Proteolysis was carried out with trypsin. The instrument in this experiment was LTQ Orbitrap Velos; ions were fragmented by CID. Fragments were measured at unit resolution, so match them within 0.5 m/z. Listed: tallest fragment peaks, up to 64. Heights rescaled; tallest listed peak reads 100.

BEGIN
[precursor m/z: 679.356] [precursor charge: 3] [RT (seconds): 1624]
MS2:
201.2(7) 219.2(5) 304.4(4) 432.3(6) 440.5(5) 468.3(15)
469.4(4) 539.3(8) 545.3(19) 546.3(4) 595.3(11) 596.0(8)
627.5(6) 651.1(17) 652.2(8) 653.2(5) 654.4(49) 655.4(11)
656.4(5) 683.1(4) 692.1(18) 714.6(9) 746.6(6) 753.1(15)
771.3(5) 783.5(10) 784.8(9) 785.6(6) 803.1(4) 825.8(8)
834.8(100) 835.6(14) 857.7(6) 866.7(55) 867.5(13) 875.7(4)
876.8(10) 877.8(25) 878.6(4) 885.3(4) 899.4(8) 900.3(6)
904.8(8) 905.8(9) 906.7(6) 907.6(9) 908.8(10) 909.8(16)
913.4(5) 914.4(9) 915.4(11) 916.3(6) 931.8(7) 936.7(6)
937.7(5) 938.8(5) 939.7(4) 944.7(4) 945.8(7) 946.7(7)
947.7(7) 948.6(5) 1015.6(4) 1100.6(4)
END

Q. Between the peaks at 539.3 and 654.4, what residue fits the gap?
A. The difference is 115.1, which corresponds to aspartate (D), residue mass 115.0.

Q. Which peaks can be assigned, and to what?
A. {"304.4": "y2", "432.3": "y3", "545.3": "y4", "627.5": "y7++", "692.1": "y8++", "784.8": "y10++", "468.3": "b1", "539.3": "b2", "654.4": "b3", "783.5": "b4", "746.6": "b7++", "803.1": "b8++", "866.7": "b9++", "931.8": "b10++", "469.4": "b1 M+1", "546.3": "y4 M+1", "655.4": "b3 M+1"}

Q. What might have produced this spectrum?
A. (+304.21)-YADEM(+15.99)K(+304.21)EIQER
Reliability: near certain
Alternatives: none close

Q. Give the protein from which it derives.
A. Transcriptional regulator protein Pur-beta (Purb, Q68A21, Rattus norvegicus), residues 278 to 288 (other genes whose proteins hold it: 1).